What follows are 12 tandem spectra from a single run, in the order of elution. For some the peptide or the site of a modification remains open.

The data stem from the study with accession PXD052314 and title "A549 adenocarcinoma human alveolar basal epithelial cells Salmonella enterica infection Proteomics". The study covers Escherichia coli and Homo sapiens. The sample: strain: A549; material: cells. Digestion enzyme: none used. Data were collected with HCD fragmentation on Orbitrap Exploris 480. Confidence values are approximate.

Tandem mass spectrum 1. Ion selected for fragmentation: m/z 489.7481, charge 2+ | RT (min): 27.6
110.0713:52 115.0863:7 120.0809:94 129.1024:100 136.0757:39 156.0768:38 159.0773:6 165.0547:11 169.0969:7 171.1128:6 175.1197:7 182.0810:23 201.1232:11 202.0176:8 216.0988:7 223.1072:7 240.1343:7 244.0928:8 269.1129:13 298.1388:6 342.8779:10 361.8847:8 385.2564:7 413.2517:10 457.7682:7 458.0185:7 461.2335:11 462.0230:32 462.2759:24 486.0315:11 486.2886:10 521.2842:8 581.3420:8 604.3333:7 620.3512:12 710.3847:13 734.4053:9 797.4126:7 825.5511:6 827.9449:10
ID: KGNIPAESY - almost certain, 99%
Calculated mass: 977.4818 Da
Share of listed intensity explained: 19%
Source protein: 26S proteasome non-ATPase regulatory subunit 8 (PSMD8, P48556)
Observed mass: 977.482 Da
Order not fixed by the main ion series: K1-I4, P5-A6
Identified fragments: 136.0757 is Imm-Y, 182.0810 is y1, 269.1129 is y2, 710.3847 is b7, 413.2517 is b4, 581.3420 is b6, 797.4126 is b8, 169.0969 is b2-NH3, 385.2564 is a4

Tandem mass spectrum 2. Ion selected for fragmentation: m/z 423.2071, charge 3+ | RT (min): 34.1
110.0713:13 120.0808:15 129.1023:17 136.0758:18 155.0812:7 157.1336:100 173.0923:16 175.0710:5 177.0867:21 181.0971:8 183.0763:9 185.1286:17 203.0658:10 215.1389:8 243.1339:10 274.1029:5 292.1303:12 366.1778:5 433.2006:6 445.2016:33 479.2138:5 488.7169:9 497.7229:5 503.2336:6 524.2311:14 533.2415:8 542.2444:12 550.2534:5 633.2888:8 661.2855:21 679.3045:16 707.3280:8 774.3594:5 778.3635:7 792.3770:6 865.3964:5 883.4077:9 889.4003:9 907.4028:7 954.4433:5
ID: AIEAGFHHIDSA - highly likely, 90%
Calculated mass: 1266.5993 Da
Share of listed intensity explained: 53%
Source protein: Aldo-keto reductase family 1 member C2 (AKR1C2, P52895)
Observed mass: 1266.599 Da
Order not fixed by the main ion series: A1-I2, G5-D10, S11-A12
Identified fragments: 157.1336 is a2, 177.0867 is y2, 185.1286 is b2, 120.0808 is Imm-F, 110.0713 is Imm-H, 542.2444 is y10++, 243.1339 is internal-IE, 203.0658 is internal-DS, 883.4077 is y8, 215.1389 is internal-IE-CO, 533.2415 is y10-H2O++, 433.2006 is y8-H2O++, 503.2336 is internal-HHID, 865.3964 is y8-H2O, 175.0710 is internal-DS-CO, 479.2138 is internal-GFHH, 954.4433 is y9, 274.1029 is y3-H2O, 366.1778 is internal-HID

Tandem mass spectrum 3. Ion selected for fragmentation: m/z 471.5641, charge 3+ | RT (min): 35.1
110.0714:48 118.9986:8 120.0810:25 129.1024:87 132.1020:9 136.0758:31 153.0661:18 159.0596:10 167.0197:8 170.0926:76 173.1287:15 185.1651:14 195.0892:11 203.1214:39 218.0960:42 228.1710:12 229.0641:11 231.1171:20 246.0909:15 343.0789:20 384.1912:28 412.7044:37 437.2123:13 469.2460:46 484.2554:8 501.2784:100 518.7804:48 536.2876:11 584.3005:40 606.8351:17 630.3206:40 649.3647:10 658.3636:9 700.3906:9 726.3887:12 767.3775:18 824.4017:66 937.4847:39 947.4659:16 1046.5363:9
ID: NMMVLGHEPRQT - almost certain, 99%
Calculated mass: 1411.6700 Da
Share of listed intensity explained: 61%
Source protein: 26S proteasome non-ATPase regulatory subunit 14 (PSMD14, O00487)
Observed mass: 1411.670 Da
Order not fixed by the main ion series: N1-M2, P9-T12
Identified fragments: 501.2784 is y4, 824.4017 is y7, 518.7804 is y9++, 110.0714 is Imm-H, 469.2460 is y8++, 218.0960 is a2, 584.3005 is y10++, 630.3206 is y5, 203.1214 is internal-MV-CO, 937.4847 is y8, 412.7044 is y7++, 384.1912 is y6++, 231.1171 is internal-MV, 767.3775 is y6, 246.0909 is b2, 437.2123 is internal-LGHE, 229.0641 is b2-NH3, 195.0892 is internal-GH, 484.2554 is y4-NH3

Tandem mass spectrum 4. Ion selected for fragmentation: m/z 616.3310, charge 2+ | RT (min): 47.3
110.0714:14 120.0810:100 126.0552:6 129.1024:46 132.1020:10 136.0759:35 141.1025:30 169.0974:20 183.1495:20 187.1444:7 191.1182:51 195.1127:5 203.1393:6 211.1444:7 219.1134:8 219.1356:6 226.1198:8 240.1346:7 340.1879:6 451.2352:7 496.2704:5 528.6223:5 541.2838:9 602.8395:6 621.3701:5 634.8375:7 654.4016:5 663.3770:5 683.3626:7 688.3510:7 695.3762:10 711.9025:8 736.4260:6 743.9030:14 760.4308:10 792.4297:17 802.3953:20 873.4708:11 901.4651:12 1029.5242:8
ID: RQQQFNVQAL - almost certain, 99%
Calculated mass: 1230.6469 Da
Share of listed intensity explained: 33%
Source protein: Aspartate--tRNA ligase, cytoplasmic (DARS1, P14868)
Observed mass: 1230.647 Da
Order not fixed by the main ion series: R1-Q4
Identified fragments: 120.0810 is Imm-F, 802.3953 is b6, 901.4651 is b7, 873.4708 is a7, 132.1020 is y1, 541.2838 is b4, 1029.5242 is b8, 688.3510 is b5, 451.2352 is b7++, 203.1393 is y2

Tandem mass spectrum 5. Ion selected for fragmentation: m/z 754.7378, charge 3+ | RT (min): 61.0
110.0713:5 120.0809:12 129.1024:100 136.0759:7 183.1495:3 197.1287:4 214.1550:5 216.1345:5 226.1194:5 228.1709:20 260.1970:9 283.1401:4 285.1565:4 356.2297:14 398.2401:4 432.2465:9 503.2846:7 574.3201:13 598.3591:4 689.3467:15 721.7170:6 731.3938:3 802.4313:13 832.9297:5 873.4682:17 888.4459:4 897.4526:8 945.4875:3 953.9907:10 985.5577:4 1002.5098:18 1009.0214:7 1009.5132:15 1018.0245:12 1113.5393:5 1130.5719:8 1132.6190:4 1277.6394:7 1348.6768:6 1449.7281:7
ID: VKQIESKTAFQEALDAAGDKL - almost certain, 99%
Calculated mass: 2261.1903 Da
Share of listed intensity explained: 64%
Source protein: Thioredoxin (TXN, P10599)
Observed mass: 2261.192 Da
Order not fixed by the main ion series: S6-K7, G18-D19, K20-L21
Identified fragments: 228.1709 is b2, 1002.5098 is y10, 873.4682 is y9, 1009.5132 is y19-NH3++, 689.3467 is y7, 356.2297 is b3, 574.3201 is y6, 802.4313 is y8, 120.0809 is Imm-F, 1018.0245 is y19++, 953.9907 is y18++, 260.1970 is y2, 432.2465 is y4, 1130.5719 is y11, 897.4526 is y17++, 1277.6394 is y12, 1009.0214 is y19-H2O++, 503.2846 is y5, 1449.7281 is y14, 1348.6768 is y13, 721.7170 is y20+++, 832.9297 is y16++, 1113.5393 is y11-NH3, 216.1345 is internal-SK, 398.2401 is b7-H2O++, 888.4459 is y17-H2O++, 598.3591 is b5, 945.4875 is y18-NH3++

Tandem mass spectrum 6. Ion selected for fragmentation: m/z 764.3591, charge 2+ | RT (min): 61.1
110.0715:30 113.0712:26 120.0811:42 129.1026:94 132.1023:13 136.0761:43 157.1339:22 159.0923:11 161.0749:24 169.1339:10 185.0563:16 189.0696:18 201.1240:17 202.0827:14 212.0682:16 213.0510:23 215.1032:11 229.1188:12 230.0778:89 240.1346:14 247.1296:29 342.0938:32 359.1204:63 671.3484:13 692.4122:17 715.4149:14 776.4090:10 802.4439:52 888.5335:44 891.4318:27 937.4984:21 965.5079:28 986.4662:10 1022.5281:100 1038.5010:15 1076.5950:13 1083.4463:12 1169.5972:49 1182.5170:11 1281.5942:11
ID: DNEFGYSNRVVDL - almost certain, 99%
Calculated mass: 1526.7001 Da
Share of listed intensity explained: 59%
Source protein: Glyceraldehyde-3-phosphate dehydrogenase (GAPDH, P04406)
Observed mass: 1526.704 Da
Order not fixed by the main ion series: D1-N2, N8-R9
Identified fragments: 1022.5281 is y9, 230.0778 is b2, 359.1204 is b3, 802.4439 is y7, 1169.5972 is y10, 136.0761 is Imm-Y, 120.0811 is Imm-F, 342.0938 is b3-NH3, 247.1296 is y2, 965.5079 is y8, 213.0510 is b2-NH3, 212.0682 is b2-H2O, 715.4149 is y6, 202.0827 is a2, 132.1023 is y1, 1083.4463 is b9, 229.1188 is y2-H2O, 1182.5170 is b10, 1281.5942 is b11, 215.1032 is internal-VD

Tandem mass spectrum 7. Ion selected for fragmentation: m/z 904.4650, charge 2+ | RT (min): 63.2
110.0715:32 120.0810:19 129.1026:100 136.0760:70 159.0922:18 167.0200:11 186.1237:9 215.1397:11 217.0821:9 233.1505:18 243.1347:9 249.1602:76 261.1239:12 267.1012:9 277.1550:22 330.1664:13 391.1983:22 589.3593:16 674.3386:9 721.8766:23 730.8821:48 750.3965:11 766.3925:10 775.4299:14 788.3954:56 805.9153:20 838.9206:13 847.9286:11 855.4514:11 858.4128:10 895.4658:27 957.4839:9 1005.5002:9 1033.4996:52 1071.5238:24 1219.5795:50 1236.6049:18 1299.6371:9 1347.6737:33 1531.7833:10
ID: YINVEREEWKLDTL - almost certain, 99%
Calculated mass: 1806.9152 Da
Share of listed intensity explained: 66%
Observed mass: 1806.915 Da
Order not fixed by the main ion series: Y1-I2, V4-E8
Identified fragments: 249.1602 is a2, 136.0760 is Imm-Y, 788.3954 is b12++, 1033.4996 is b8, 1219.5795 is b9, 730.8821 is b11++, 1347.6737 is b10, 895.4658 is parent-H2O++, 721.8766 is b11-H2O++, 391.1983 is b3, 277.1550 is b2, 159.0922 is Imm-W, 233.1505 is y2, 589.3593 is y5, 775.4299 is y6, 330.1664 is y3-H2O, 838.9206 is b13++, 215.1397 is y2-H2O, 1531.7833 is y12, 766.3925 is y12++, 674.3386 is b10++, 1005.5002 is a8, 217.0821 is internal-DT

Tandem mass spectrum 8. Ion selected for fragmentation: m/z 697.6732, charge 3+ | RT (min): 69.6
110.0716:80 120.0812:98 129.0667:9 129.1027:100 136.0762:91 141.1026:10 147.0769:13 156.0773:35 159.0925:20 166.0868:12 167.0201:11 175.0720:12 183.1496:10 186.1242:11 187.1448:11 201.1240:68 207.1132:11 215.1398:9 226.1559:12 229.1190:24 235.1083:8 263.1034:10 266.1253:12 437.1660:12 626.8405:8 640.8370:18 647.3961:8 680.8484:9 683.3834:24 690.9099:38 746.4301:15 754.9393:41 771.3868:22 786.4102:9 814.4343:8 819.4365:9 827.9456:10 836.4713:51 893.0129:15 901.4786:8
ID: SSFDIFSDEEVRQGLKAY - about even, 60%
Observed mass: 2089.998 Da
Identified fragments: 120.0812 is Imm-F, 136.0762 is Imm-Y, 771.3868 is y13++, 147.0769 is a2, 175.0720 is b2, 437.1660 is b4, 235.1083 is y2-H2O

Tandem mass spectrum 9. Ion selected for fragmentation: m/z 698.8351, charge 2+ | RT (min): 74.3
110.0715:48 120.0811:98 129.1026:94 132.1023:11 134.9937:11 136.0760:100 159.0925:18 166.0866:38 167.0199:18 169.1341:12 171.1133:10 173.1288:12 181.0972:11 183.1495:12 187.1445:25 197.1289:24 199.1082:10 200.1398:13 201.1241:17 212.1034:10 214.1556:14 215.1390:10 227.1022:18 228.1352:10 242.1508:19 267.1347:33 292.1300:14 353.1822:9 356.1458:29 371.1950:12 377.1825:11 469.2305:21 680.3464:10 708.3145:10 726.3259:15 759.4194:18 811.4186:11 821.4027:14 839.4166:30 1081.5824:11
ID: QLEPEELYQTF - almost certain, 99%
Calculated mass: 1395.6558 Da
Share of listed intensity explained: 55%
Source protein: Elongation factor 2 (EEF2, P13639)
Observed mass: 1395.656 Da
Order not fixed by the main ion series: Q1-L2, P4-E6, Y8-Q9
Identified fragments: 136.0760 is Imm-Y, 120.0811 is Imm-F, 166.0866 is y1, 267.1347 is y2, 839.4166 is b7, 356.1458 is internal-EPE, 469.2305 is internal-LEPE, 242.1508 is b2, 227.1022 is internal-EP, 726.3259 is b6, 292.1300 is internal-YQ, 821.4027 is b7-H2O, 214.1556 is a2, 371.1950 is b3, 811.4186 is a7, 377.1825 is y3-H2O, 199.1082 is internal-EP-CO, 353.1822 is b3-H2O

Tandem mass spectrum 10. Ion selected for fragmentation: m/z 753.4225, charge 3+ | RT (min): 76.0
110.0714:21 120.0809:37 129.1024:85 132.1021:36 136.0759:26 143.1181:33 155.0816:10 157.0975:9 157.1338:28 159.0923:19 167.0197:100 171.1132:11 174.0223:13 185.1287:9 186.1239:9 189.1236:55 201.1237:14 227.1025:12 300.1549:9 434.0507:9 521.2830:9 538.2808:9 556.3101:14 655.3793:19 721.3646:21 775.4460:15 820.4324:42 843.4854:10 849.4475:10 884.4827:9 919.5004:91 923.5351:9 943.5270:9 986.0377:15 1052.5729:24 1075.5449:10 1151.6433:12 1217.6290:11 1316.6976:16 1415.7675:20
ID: ADLVNAHVVPGSGVVKGLQEVGL - highly likely, 90%
Calculated mass: 2257.2430 Da
Share of listed intensity explained: 38%
Source protein: Uridine 5'-monophosphate synthase (UMPS, P11172)
Observed mass: 2257.246 Da
Order not fixed by the main ion series: A1-L3, V4-H7, P10-G13, K16-E20
Identified fragments: 919.5004 is b9, 189.1236 is y2, 820.4324 is b8, 132.1021 is y1, 110.0714 is Imm-H, 721.3646 is b7, 1415.7675 is b15, 1316.6976 is b14, 986.0377 is b20++, 1217.6290 is b13, 171.1132 is y2-H2O, 300.1549 is b3

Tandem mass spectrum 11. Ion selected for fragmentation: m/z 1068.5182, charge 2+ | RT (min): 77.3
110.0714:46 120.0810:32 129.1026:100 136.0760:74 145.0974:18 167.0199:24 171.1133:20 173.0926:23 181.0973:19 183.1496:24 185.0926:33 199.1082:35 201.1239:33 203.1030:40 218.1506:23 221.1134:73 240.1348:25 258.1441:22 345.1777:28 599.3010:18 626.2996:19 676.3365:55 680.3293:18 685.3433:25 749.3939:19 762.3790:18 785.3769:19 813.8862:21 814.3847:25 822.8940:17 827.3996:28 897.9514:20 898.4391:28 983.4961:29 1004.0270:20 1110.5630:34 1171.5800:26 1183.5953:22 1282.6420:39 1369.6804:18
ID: ATPTYGDLNHLVSATMSGVTT - highly likely, 90%
Calculated mass: 2135.0205 Da
Share of listed intensity explained: 42%
Source protein: Tubulin beta-3 chain (TUBB3, Q13509)
Observed mass: 2135.022 Da
Order not fixed by the main ion series: A1-T2, P3-V12, A14-V19
Identified fragments: 136.0760 is Imm-Y, 221.1134 is y2, 676.3365 is b13-H2O++, 110.0714 is Imm-H, 203.1030 is y2-H2O, 1282.6420 is b12, 345.1777 is internal-SGVT, 685.3433 is b13++, 240.1348 is internal-VSA-H2O, 173.0926 is b2, 258.1441 is internal-VSA, 145.0974 is a2, 762.3790 is b15-H2O++, 1369.6804 is b13

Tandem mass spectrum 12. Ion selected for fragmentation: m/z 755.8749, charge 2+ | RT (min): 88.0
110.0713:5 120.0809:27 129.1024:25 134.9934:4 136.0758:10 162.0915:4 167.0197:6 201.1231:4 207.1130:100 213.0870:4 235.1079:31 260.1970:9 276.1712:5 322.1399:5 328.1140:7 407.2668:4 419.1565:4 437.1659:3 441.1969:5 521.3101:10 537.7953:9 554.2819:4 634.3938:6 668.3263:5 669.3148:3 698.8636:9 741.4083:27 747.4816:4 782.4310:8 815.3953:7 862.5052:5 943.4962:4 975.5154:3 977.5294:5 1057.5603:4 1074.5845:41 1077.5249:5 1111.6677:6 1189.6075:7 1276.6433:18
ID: SFSDPDDLLNFKL - almost certain, 99%
Calculated mass: 1509.7351 Da
Share of listed intensity explained: 71%
Source protein: NEDD8-conjugating enzyme Ubc12 (UBE2M, P61081)
Observed mass: 1509.735 Da
Order not fixed by the main ion series: S1-F2, K12-L13
Identified fragments: 207.1130 is a2, 1074.5845 is y9, 235.1079 is b2, 120.0809 is Imm-F, 1276.6433 is y11, 521.3101 is y4, 260.1970 is y2, 537.7953 is y9++, 1189.6075 is y10, 328.1140 is internal-DPD, 634.3938 is y5, 862.5052 is y7, 322.1399 is b3, 441.1969 is internal-PDDL, 977.5294 is y8, 668.3263 is internal-PDDLLN, 276.1712 is internal-FK, 554.2819 is internal-PDDLL, 213.0870 is internal-DP, 419.1565 is b4-H2O, 407.2668 is y3, 1057.5603 is y9-NH3, 747.4816 is y6, 437.1659 is b4